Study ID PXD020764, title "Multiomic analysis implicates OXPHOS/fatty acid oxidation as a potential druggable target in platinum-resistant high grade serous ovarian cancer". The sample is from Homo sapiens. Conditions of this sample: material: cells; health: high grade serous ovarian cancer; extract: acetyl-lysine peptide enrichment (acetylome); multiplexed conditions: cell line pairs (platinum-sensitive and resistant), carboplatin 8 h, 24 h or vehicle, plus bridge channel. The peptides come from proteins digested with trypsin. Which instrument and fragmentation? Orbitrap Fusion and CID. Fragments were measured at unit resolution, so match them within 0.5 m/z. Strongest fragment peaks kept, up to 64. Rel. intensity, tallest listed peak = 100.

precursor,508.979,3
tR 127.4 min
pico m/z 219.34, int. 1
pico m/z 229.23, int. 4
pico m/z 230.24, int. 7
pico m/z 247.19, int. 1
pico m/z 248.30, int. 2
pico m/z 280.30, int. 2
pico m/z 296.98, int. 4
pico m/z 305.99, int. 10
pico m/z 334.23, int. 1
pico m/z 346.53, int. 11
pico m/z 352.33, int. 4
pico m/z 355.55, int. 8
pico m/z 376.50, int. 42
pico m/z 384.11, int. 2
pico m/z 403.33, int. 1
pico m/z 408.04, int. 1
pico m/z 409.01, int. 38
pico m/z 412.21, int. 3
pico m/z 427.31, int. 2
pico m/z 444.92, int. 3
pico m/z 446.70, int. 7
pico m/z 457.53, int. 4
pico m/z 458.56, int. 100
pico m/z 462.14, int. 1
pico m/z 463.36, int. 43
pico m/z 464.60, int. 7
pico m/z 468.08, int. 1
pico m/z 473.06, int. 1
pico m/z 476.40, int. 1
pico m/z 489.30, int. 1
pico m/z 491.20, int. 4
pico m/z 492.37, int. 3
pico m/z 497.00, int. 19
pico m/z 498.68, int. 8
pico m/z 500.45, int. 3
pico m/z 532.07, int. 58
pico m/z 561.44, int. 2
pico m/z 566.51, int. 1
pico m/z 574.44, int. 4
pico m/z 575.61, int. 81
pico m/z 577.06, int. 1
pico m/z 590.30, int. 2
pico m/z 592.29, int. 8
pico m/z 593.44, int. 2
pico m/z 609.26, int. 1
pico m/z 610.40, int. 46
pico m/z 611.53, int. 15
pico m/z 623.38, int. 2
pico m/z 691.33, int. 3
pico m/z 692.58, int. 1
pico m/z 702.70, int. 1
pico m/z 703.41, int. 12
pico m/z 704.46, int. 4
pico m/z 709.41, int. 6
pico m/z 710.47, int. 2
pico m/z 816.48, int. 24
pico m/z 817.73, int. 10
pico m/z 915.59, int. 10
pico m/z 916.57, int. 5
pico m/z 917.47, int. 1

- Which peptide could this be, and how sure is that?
  (tmt)-MAK(ac)TLVFSK(tmt) [0.99]

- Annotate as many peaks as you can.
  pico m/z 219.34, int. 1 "unknown"
pico m/z 229.23, int. 4 "unknown"
pico m/z 230.24, int. 7 "unknown"
pico m/z 247.19, int. 1 "unknown"
pico m/z 248.30, int. 2 "unknown"
pico m/z 280.30, int. 2 "unknown"
pico m/z 296.98, int. 4 "unknown"
pico m/z 305.99, int. 10 "y3^2"
pico m/z 334.23, int. 1 "unknown"
pico m/z 346.53, int. 11 "unknown"
pico m/z 352.33, int. 4 "b4^2"
pico m/z 355.55, int. 8 "y4^2"
pico m/z 376.50, int. 42 "unknown"
pico m/z 384.11, int. 2 "unknown"
pico m/z 403.33, int. 1 "unknown"
pico m/z 408.04, int. 1 "unknown"
pico m/z 409.01, int. 38 "b5^2"
pico m/z 412.21, int. 3 "unknown"
pico m/z 427.31, int. 2 "unknown"
pico m/z 444.92, int. 3 "unknown"
pico m/z 446.70, int. 7 "unknown"
pico m/z 457.53, int. 4 "unknown"
pico m/z 458.56, int. 100 "b6^2"
pico m/z 462.14, int. 1 "unknown"
pico m/z 463.36, int. 43 "y2"
pico m/z 464.60, int. 7 "unknown"
pico m/z 468.08, int. 1 "unknown"
pico m/z 473.06, int. 1 "unknown"
pico m/z 476.40, int. 1 "unknown"
pico m/z 489.30, int. 1 "unknown"
pico m/z 491.20, int. 4 "unknown"
pico m/z 492.37, int. 3 "unknown"
pico m/z 497.00, int. 19 "unknown"
pico m/z 498.68, int. 8 "unknown"
pico m/z 500.45, int. 3 "unknown"
pico m/z 532.07, int. 58 "b7^2"
pico m/z 561.44, int. 2 "unknown"
pico m/z 566.51, int. 1 "unknown"
pico m/z 574.44, int. 4 "unknown"
pico m/z 575.61, int. 81 "b8^2"
pico m/z 577.06, int. 1 "unknown"
pico m/z 590.30, int. 2 "unknown"
pico m/z 592.29, int. 8 "y3-H2O"
pico m/z 593.44, int. 2 "y3-H2O iso1"
pico m/z 609.26, int. 1 "unknown"
pico m/z 610.40, int. 46 "y3"
pico m/z 611.53, int. 15 "y3 iso1"
pico m/z 623.38, int. 2 "unknown"
pico m/z 691.33, int. 3 "unknown"
pico m/z 692.58, int. 1 "unknown"
pico m/z 702.70, int. 1 "unknown"
pico m/z 703.41, int. 12 "b4"
pico m/z 704.46, int. 4 "b4 iso1"
pico m/z 709.41, int. 6 "y4"
pico m/z 710.47, int. 2 "y4 iso1"
pico m/z 816.48, int. 24 "b5"
pico m/z 817.73, int. 10 "unknown"
pico m/z 915.59, int. 10 "b6"
pico m/z 916.57, int. 5 "b6 iso1"
pico m/z 917.47, int. 1 "unknown"